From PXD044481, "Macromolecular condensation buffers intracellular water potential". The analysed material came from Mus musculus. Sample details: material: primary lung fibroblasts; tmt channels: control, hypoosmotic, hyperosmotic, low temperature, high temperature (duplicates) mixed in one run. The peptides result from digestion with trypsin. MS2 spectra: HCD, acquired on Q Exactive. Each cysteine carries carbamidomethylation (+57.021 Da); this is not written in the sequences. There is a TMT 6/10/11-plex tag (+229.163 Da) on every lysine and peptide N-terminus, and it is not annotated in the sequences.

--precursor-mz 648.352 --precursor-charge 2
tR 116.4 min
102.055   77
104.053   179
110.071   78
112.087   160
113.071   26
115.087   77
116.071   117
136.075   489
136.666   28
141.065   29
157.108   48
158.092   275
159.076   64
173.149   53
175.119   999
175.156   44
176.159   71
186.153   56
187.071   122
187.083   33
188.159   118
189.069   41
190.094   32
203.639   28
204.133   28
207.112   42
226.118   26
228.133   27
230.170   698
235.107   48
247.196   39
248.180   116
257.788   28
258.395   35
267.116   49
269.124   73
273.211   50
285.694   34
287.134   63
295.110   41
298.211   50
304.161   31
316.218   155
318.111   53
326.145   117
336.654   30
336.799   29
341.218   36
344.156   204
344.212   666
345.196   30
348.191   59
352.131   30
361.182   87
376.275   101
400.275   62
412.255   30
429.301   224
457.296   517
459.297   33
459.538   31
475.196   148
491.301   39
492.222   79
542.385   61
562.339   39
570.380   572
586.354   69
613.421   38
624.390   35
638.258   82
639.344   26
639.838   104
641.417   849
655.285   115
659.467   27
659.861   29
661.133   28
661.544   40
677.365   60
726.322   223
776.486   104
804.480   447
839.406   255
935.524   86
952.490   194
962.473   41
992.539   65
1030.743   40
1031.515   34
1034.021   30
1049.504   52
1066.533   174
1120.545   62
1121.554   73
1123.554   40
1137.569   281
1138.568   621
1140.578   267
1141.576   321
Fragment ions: 102.055: imm(E); 104.053: imm(M); 112.087: imm(R-NH3); 136.075: imm(Y); 157.108: y1-H2O; 158.092: y1-NH3; 159.076: internal GE-CO; 175.119: y1; 187.071: internal GE; 189.069: internal MG; 207.112: internal AY-CO; 230.170: tag ion; 235.107: internal AY; 267.116: internal YM-CO; 287.134: y2-NH3; 295.110: internal YM; 298.211: internal LLA; 304.161: y2; 316.218: a1; 318.111: internal MGE; 344.156: y3-NH3; 344.212: b1; 348.191: internal LAY; 352.131: internal YMG; 361.182: y3; 429.301: a2; 457.296: b2; 475.196: y4-NH3; 492.222: y4; 542.385: a3; 570.380: b3; 613.421: a4; 624.390: b4-NH3; 638.258: y5-NH3; 639.344: precursor-H2O++; 639.838: precursor-NH3++; 641.417: b4; 655.285: y5; 726.322: y6; 776.486: a5; 804.480: b5; 839.406: y7; 935.524: b6; 952.490: y8; 992.539: b7
Candidates: {"NLLAYMGER": 0.99}
Formula: C54[13C]4H95N14[15N]O16S | Intensity explained: 69% | Cleavages seen: 8 of 8 | Neutral mass: 1294.689 Da | Residues whose order the peaks leave open: none